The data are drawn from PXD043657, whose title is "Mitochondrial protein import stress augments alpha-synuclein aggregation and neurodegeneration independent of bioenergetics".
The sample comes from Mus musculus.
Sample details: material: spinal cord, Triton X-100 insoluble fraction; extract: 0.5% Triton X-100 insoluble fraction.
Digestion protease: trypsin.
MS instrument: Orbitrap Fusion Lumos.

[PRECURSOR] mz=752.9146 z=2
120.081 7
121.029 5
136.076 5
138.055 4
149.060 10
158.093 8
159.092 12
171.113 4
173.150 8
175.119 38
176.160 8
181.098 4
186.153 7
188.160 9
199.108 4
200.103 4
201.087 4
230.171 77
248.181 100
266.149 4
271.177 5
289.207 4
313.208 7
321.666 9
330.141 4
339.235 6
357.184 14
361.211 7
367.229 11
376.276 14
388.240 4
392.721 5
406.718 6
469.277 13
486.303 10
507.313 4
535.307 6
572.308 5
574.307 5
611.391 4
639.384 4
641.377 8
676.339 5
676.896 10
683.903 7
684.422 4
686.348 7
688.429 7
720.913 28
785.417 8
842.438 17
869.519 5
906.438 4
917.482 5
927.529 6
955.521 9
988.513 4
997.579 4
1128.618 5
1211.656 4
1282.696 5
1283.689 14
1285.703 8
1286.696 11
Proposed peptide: (tmt)-M(ox)MQGGVGIPTIR, 50%; alternatively (tmt)-MM(ox)QGGVGIPTIR, 35%
Localization is not certain.
Species: Mus musculus
Assignments under the best match: y1-NH3 158.09 | y1 175.12 | cleaved tag 230.17 | y2-NH3 271.18 | y4-NH3 469.28 | y4 486.30 | b3-CH4SO 572.31 | y6-NH3 639.38 | b5-CH4SO 686.35 | precursor-CH4SO++ 720.91 | b6-CH4SO 785.42 | b7-CH4SO 842.44 | y9 869.52 | b7 906.44 | b8-CH4SO 955.52 | y10 997.58 | y11 1128.62